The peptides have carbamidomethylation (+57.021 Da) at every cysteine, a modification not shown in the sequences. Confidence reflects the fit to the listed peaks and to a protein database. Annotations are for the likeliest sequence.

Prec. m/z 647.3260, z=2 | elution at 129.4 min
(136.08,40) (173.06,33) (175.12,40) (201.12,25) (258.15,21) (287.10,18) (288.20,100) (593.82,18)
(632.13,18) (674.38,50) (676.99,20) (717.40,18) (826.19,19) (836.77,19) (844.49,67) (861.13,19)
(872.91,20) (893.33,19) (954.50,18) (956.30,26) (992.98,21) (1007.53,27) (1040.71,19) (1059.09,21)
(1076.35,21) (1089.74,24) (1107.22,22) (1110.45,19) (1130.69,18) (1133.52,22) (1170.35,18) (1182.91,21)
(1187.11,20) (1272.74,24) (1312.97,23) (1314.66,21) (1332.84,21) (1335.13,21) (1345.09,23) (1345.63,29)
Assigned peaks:
  288.20 y2
  844.49 y8
  674.38 y6
  175.12 y1
  136.08 Imm-Y
  173.06 b2
  258.15 internal GIS
  287.10 b3
Hits: {"DGNYGISIADLR": 0.99}
PTMs: none; Chemical formula: C55H88N16O20; Error: +1.1 ppm; Intensity explained: 35%; Bond coverage: 6 of 11; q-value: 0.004; Protein match: P-type Ca(2+) transporter (MGAL_10B007397, A0A8B6GRE3); Residues: 16-27; Protein's organism: Mytilus galloprovincialis; Residues the ladder does not order: D1-G2, G5-I6, S7-D10

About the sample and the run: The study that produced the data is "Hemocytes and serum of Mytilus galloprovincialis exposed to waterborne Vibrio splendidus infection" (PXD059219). Source organism: Mytilus galloprovincialis. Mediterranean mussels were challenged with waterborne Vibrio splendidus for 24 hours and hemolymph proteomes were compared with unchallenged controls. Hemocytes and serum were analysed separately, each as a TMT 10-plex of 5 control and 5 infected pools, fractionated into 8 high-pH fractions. Recorded for this sample: run type: fraction series; material: hemocytes; tmt mix: 5 control and 5 Vibrio splendidus infected pools; fraction: high pH fraction 1. The proteins were cleaved with trypsin. Acquisition was done on LTQ Orbitrap Elite.